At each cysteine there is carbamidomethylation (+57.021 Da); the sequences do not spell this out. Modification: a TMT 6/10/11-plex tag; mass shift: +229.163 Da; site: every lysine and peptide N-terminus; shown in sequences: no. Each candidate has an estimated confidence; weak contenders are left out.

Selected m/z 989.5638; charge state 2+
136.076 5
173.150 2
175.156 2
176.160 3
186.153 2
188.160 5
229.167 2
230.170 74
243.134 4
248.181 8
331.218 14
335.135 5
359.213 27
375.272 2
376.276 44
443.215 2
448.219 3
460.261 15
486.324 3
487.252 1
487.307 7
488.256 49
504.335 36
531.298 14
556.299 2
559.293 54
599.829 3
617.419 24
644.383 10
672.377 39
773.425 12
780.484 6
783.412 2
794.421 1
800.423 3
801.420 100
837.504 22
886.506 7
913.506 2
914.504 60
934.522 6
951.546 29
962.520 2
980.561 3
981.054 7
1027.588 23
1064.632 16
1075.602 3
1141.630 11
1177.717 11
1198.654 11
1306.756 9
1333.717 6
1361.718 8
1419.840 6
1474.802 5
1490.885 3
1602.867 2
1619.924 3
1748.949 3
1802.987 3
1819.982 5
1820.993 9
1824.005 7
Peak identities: 136.076 -> immonium Y, 230.170 -> cleaved tag, 243.134 -> internal-LE, 331.218 -> a(1), 335.135 -> internal-NGY, 359.213 -> b(1), 376.276 -> y(1), 443.215 -> internal-EALE, 448.219 -> internal-INGY, 460.261 -> a(2), 486.324 -> y(2)-H2O, 487.307 -> y(2)-NH3, 488.256 -> b(2), 504.335 -> y(2), 531.298 -> a(3), 559.293 -> b(3), 617.419 -> y(3), 644.383 -> a(4), 672.377 -> b(4), 773.425 -> a(5), 780.484 -> y(4), 783.412 -> b(5)-H2O, 801.420 -> b(5), 837.504 -> y(5), 886.506 -> a(6), 914.504 -> b(6), 934.522 -> y(6)-NH3, 951.546 -> y(6), 980.561 -> prec-H2O++, 981.054 -> prec-NH3++, 1027.588 -> b(7), 1064.632 -> y(7), 1141.630 -> b(8), 1177.717 -> y(8), 1198.654 -> b(9), 1306.756 -> y(9), 1333.717 -> a(10), 1361.718 -> b(10), 1419.840 -> y(10), 1474.802 -> b(11), 1490.885 -> y(11), 1602.867 -> b(12), 1619.924 -> y(12)
First choice: EEALELINGYIQK - 99%
PTMs: only the fixed ones
Calculated monoisotopic mass: 1977.1188 Da
Error: -2.9 ppm
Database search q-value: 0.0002
Source protein: Peptidyl-prolyl cis-trans isomerase NIMA-interacting 1 (PIN1, Q13526)
Location: 83-95
Organism: Homo sapiens
Neutral mass: 1977.113 Da

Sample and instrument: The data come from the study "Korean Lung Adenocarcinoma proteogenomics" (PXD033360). Taxonomy: Homo sapiens. Sample details: material: lung tissue; clinical group: never-smoker lung adenocarcinoma without EGFR or ALK alteration; extract: tryptic peptides, high-pH reversed-phase fraction, global proteome; fraction: 4. Proteins were proteolysed with trypsin. Fragmentation by HCD; spectra measured on Q Exactive.